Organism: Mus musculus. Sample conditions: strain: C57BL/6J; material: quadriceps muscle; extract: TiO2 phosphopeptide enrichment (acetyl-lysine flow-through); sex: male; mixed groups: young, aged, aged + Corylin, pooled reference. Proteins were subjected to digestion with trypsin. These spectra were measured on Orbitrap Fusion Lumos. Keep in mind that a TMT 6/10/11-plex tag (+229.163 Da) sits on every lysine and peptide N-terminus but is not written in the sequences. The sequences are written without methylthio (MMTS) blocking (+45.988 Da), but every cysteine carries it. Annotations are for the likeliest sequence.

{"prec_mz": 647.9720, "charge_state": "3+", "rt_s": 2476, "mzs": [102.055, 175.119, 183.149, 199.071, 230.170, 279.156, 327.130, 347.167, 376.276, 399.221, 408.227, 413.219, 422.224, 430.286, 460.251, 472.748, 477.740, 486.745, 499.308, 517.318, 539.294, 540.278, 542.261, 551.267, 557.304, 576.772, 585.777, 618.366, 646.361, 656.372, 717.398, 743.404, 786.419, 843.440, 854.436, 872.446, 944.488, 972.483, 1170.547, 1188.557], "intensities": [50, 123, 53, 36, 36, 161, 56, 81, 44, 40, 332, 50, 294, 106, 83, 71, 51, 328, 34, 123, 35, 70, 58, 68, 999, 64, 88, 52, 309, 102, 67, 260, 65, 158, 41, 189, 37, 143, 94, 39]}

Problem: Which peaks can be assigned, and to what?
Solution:
- 175.119: y1 +R
- 347.167: y3 +GD
- 460.251: y4 +L
- 557.304: y5 +P
- 279.156: y5++
- 656.372: y6 +V
- 743.404: y7 +S
- 872.446: y8 +E
- 430.286: b2 +SI
- 517.318: b3 +S
- 646.361: b4 +E
- 717.398: b5 +A
- 539.294: y5-H2O
- 540.278: y5-NH3
- 854.436: y8-H2O
- 499.308: b3-H2O
- 786.419: b6-H3PO4
- 843.440: b7-H3PO4
- 972.483: b8-H3PO4
- 1188.557: b10-H3PO4
- 618.366: a4
- 102.055: imm. E
- 230.170: cleaved tag

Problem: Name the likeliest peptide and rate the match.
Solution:
1. SISEAS[+79.9663]GEESVPLGDR: near certain

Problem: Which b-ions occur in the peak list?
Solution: b2, b3, b4 and b5.

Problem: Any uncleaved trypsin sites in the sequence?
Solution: There are none.